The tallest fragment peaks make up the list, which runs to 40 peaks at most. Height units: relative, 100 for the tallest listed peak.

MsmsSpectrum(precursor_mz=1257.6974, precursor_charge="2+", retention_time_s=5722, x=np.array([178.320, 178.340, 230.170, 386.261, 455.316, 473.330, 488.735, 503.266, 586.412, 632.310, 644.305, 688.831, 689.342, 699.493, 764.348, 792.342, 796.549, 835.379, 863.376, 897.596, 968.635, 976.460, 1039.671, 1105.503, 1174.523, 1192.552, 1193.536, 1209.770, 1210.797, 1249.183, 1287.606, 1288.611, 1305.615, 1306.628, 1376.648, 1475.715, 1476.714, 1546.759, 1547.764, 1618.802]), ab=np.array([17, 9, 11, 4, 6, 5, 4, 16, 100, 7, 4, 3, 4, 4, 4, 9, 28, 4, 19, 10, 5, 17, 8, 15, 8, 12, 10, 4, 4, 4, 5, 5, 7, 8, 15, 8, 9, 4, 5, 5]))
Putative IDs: {"(+229.16)-GTDEC(+57.02)AIESIAVAATPIPK(+229.16)L": "confident"}
PTMs: a TMT 6/10/11-plex tag on the N-terminus, carbamidomethylation on C5 and a TMT 6/10/11-plex tag on K19; Molecular formula: C105[13C]8H190N24[15N]2O35S; Monoisotopic mass: 2513.3817 Da; Mass error: -0.6 ppm; Backbone bonds with an ion: 14 of 19; Protein: Dipeptidyl peptidase 1 (CTSC, P53634); Location: 444-463; Species: Homo sapiens
Fragment assignments:
586.412 → y3
796.549 → y5
863.376 → b6
976.460 → b7
503.266 → b3
1376.648 → b11
1105.503 → b8
230.170 → whole tag
897.596 → y6
1476.714 → b12 M+1
792.342 → b5
1039.671 → y8
1475.715 → b12
1306.628 → b10 M+1
1174.523 → b9-H2O
632.310 → b4
1305.615 → b10
455.316 → internal PK(+229.16)
1288.611 → b10-H2O M+1
1287.606 → b10-H2O
1547.764 → b13 M+1
968.635 → y7
835.379 → a6
1249.183 → precursor-NH3++
1546.759 → b13
1209.770 → y10
699.493 → y4
764.348 → a5

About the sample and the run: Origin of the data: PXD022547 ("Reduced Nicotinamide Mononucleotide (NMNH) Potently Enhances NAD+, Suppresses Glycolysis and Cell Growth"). Sample origin: Homo sapiens. Experimental condition: material: cultured cells. Proteins were subjected to digestion with trypsin. The spectra come from Orbitrap Fusion Lumos, and fragmentation was by HCD.